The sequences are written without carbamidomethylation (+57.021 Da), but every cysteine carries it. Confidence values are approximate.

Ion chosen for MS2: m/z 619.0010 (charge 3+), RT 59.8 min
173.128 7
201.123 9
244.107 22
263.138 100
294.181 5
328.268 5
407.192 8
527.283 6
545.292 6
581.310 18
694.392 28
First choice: ISGSSILSSETVLGMVFK, probability 90%
Modifications: none
Molecular formula: C82H139N19O27S
Calculated monoisotopic mass: 1853.9809 Da
Share of listed intensity explained: 37%
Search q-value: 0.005
From protein: T-complex protein 1 subunit theta (NEZAVI_LOCUS10842, A0A9P0MSR5)
Residues: 207-224
Protein's organism: Nezara viridula
Neutral mass: 1853.981 Da
Order not shown by the fragments: I1-S2, G3-I6, L7-V12, G14-V16, F17-K18
Ions assigned:
| m/z | ion |
|---|---|
| 294.181 | y2 |
| 581.310 | y5 |
| 694.392 | y6 |
| 201.123 | b2 |
| 545.292 | b6 |
| 527.283 | b6-H2O |
| 173.128 | a2 |

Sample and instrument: Derived from Nezara viridula. Recorded for this sample: material: salivary glands; sex and stage: mature female; extract: soluble protein extract, trypsin digest. Protease: trypsin. Instrument: Q Exactive Plus.